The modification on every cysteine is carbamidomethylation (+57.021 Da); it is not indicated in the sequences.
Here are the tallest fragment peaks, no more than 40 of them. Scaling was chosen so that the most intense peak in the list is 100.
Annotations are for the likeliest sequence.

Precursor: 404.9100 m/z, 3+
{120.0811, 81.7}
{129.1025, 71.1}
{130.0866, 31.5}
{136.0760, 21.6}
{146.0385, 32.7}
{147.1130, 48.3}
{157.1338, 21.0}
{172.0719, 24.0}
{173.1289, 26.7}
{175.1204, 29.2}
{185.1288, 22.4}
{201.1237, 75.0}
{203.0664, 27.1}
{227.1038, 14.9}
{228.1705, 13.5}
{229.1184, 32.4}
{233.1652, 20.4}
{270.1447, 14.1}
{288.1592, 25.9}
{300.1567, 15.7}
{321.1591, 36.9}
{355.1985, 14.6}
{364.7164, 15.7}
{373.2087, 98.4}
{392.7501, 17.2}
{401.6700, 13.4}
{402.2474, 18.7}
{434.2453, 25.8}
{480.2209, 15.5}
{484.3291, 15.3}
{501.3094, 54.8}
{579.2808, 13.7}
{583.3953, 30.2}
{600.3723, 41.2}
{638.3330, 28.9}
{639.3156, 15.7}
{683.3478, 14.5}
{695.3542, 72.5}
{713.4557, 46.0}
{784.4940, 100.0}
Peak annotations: 129.10: y1-18, 130.09: y1-17, 147.11: y1, 157.13: int. LA-28, 173.13: a2, 185.13: int. LA, 201.12: b2, 203.07: int. SN[Deamidated], 227.10: int. PE, 228.17: int. VK, 229.12: int. N[Deamidated]L, 288.16: a3, 300.16: int. N[Deamidated]LA, 355.20: y3-18, 373.21: y3, 392.75: y7^2, 501.31: y4, 600.37: y5, 713.46: y6, 784.49: y7
Top candidate: LSN[Deamidated]LALVKPEK [0.98]
Formula: C55H97N13O17
Matched intensity: 60%
Cleavages seen: 7 of 10
Residues the ladder does not order: L1-S2, N3-L4, P9-E10

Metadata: The specimen is from Homo sapiens. Sample details: run type: fraction series; strain: HEK293; material: cells; dose: 250 µg peptide; fraction: 05. Proteolytic enzyme: trypsin. Ion dissociation was performed by HCD.